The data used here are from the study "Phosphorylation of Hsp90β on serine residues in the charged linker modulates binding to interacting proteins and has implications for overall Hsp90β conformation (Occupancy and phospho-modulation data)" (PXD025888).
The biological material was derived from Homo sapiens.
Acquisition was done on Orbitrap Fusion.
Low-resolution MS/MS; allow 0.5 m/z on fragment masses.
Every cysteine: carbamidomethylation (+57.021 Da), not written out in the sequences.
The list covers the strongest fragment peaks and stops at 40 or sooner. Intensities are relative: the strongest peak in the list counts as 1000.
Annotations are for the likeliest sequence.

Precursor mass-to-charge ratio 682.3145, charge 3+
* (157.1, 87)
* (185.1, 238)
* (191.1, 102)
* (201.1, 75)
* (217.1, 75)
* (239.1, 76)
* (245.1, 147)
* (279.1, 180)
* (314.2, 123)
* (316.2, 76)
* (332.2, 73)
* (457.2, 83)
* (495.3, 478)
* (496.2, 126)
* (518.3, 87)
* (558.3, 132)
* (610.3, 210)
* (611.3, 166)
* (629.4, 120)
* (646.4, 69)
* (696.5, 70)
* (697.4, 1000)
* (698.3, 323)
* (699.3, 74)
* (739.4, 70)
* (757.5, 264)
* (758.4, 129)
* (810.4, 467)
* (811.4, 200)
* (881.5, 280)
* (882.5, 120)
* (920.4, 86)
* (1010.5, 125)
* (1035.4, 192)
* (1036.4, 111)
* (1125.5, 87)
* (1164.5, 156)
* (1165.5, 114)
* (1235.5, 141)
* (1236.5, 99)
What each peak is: y1 185.1 | a2 191.1 | b2-H2O 201.1 | y2-H2O 314.2 | y2 332.2 | b4 457.2 | y3 495.3 | y3 13C 496.2 | b9 2+ 518.3 | b5 558.3 | y4 610.3 | b6 629.4 | y5 697.4 | y5 13C 698.3 | b7-H2O 739.4 | b7 757.5 | b7 13C 758.4 | y6 810.4 | y6 13C 811.4 | y7 881.5 | y7 13C 882.5 | b8 920.4 | y8 1010.5 | b9 1035.4 | b9 13C 1036.4 | y9 1125.5 | b10 1164.5 | b10 13C 1165.5 | b11 1235.5 | b11 13C 1236.5
Possible sequences: {"AFTHTAQYDEAISDYFR(+10)": "99%"}
Mods: a heavy SILAC label on R17
Theoretical neutral mass: 2043.9202 Da
Error: +0.7 ppm
Cleavages seen: 13 of 16
Residues whose order the peaks leave open: A1-H4